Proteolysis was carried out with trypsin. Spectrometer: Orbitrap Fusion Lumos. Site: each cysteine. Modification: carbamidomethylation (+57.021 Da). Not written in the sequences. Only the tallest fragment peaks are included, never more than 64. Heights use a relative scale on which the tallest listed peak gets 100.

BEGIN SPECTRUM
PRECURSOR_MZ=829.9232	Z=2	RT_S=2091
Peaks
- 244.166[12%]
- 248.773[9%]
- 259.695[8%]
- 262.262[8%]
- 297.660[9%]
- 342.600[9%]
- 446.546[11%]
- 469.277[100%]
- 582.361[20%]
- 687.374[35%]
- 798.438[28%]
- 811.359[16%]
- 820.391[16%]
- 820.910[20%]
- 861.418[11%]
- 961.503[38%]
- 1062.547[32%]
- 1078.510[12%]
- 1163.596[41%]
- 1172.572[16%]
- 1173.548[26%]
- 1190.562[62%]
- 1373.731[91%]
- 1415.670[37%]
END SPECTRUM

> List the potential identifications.
NGNPITTYTDIPGAPK, probability 99%

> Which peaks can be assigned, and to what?
y5: 469.277
y13: 1373.731
b11: 1190.562
y11: 1163.596
y9: 961.503
b14: 1415.670
y13^2: 687.374
y10: 1062.547
y8: 798.438
b11-NH3: 1173.548
y6: 582.361
parent-H2O^2: 820.910
y2: 244.166
b8: 861.418

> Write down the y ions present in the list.
y2, y5, y6, y8, y9, y10, y11 and y13.

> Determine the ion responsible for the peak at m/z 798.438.
Assignment for m/z 798.438: y8, i.e. the last 8 residues (TDIPGAPK), charge 1+.

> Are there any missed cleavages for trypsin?
No.

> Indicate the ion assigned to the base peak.
Ion y5 is the peak at m/z 469.277: the last 5 residues (PGAPK), charge 1+.